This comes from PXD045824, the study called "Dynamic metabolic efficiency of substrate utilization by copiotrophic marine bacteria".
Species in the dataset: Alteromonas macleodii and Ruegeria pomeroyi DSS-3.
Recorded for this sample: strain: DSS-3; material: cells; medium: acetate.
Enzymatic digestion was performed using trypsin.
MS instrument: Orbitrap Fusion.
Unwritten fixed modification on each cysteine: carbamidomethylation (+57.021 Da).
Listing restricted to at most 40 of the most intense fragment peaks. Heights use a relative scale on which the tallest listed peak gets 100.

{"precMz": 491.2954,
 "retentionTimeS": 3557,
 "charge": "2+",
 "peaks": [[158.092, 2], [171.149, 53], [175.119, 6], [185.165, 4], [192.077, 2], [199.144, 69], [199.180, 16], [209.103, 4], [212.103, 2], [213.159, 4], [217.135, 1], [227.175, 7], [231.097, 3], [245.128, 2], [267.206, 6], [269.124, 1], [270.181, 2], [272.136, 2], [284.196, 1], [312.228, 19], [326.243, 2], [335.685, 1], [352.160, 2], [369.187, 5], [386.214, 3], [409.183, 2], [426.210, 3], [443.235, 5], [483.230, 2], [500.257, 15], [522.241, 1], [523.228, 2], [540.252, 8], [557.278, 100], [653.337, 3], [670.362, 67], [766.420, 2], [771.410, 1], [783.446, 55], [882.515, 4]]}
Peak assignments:
* 175.12 = y1
* 386.21 = y3
* 443.24 = y4
* 500.26 = y5
* 557.28 = y6
* 670.36 = y7
* 335.69 = y7^2+
* 783.45 = y8
* 882.52 = y9
* 199.14 = b2
* 312.23 = b3
* 158.09 = y1-NH3
* 272.14 = y2-NH3
* 369.19 = y3-NH3
* 426.21 = y4-NH3
* 483.23 = y5-NH3
* 540.25 = y6-NH3
* 653.34 = y7-NH3
* 766.42 = y8-NH3
* 171.15 = a2
* 185.17 = int. VI-CO
* 199.18 = int. IL-CO
* 212.10 = int. PN
* 213.16 = int. VI
* 227.18 = int. IL
* 269.12 = int. GPN
* 284.20 = int. ILG
* 326.24 = int. VIL
First choice: VVILGGGPNR [99%]
PTMs: none
Calculated monoisotopic mass: 980.5767 Da
Error: -0.5 ppm
Cleavages seen: 8 of 9
Protein's organism: Ruegeria pomeroyi
Precursor neutral mass: 980.576 Da
Order taken from the database: P8-N9